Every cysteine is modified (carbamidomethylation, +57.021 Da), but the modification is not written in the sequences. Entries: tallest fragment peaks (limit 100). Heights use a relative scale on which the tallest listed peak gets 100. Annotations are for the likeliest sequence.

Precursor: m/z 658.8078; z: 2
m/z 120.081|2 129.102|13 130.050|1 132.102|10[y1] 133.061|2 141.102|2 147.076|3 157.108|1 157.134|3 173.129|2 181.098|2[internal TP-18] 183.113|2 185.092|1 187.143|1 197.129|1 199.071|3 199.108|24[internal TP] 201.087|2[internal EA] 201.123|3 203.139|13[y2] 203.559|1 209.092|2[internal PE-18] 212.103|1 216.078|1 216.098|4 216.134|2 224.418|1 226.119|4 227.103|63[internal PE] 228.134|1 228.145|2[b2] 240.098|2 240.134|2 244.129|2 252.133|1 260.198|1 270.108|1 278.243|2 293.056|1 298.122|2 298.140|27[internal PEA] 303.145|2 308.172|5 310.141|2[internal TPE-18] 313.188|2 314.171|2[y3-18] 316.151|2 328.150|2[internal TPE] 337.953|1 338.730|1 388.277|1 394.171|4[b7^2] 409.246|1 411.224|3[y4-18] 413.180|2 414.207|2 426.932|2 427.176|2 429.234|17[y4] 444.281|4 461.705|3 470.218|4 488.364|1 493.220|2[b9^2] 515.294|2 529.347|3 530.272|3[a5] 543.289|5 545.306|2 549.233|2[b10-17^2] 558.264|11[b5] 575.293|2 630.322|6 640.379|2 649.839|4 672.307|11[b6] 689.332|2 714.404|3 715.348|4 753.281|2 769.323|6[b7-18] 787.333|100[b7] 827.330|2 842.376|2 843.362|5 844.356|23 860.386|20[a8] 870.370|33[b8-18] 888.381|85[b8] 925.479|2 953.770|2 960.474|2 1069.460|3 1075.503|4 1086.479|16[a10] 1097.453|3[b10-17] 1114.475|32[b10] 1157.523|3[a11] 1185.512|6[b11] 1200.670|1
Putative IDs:
1. RASENNDTPEAL (confidence 70%)
2. RASNENDTPEAL (confidence 5%)
3. another sequence or form (confidence 25%)

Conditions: Organism(s): Caenorhabditis elegans. The sample: strain: syp-4::ha(ie29); gfp::cosa-1(meIs8); genotype: HA-tagged SYP-4, GFP-tagged COSA-1; material: meiotic nuclei from germline; time: young adult (48 hours after L1); medium: peptone-enriched nematode growth medium with E. coli OP50; treatment: bait: anti-HA antibody (SYP-4::HA); extract: anti-HA immunoprecipitation, in-gel digestion. Protein digestion was performed with chymotrypsin.